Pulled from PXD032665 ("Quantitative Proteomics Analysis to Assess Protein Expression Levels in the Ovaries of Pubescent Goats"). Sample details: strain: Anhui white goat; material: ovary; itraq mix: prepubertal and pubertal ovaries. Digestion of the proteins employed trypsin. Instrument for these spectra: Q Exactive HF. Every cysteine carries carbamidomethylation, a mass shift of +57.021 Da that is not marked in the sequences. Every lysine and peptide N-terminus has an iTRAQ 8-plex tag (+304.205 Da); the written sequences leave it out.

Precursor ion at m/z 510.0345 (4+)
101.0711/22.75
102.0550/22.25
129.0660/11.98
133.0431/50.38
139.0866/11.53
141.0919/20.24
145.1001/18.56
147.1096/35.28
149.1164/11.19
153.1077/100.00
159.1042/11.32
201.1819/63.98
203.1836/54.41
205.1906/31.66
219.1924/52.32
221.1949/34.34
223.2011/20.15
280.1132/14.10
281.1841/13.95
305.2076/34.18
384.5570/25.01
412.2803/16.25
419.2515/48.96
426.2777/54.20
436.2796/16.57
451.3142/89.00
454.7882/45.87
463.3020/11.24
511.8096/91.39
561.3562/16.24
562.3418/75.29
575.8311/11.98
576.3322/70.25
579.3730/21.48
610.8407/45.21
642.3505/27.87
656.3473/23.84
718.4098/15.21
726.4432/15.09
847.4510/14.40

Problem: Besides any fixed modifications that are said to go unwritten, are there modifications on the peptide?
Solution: No, none.

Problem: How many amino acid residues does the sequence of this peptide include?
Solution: Peptide length = 9 residues.

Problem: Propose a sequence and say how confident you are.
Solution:
  NKGNECFQK (99%)

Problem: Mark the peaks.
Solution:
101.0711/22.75 Imm-Q
102.0550/22.25 Imm-E
129.0660/11.98 n/a
133.0431/50.38 Imm-C(cam)
139.0866/11.53 n/a
141.0919/20.24 n/a
145.1001/18.56 n/a
147.1096/35.28 n/a
149.1164/11.19 n/a
153.1077/100.00 n/a
159.1042/11.32 n/a
201.1819/63.98 n/a
203.1836/54.41 n/a
205.1906/31.66 n/a
219.1924/52.32 n/a
221.1949/34.34 n/a
223.2011/20.15 n/a
280.1132/14.10 n/a
281.1841/13.95 n/a
305.2076/34.18 intact tag
384.5570/25.01 n/a
412.2803/16.25 n/a
419.2515/48.96 b1+
426.2777/54.20 b2++
436.2796/16.57 n/a
451.3142/89.00 y1+
454.7882/45.87 b3++
463.3020/11.24 n/a
511.8096/91.39 b4++
561.3562/16.24 n/a
562.3418/75.29 y2-NH3+
575.8311/11.98 n/a
576.3322/70.25 b5++
579.3730/21.48 y2+
610.8407/45.21 n/a
642.3505/27.87 n/a
656.3473/23.84 b6++
718.4098/15.21 n/a
726.4432/15.09 y3+
847.4510/14.40 n/a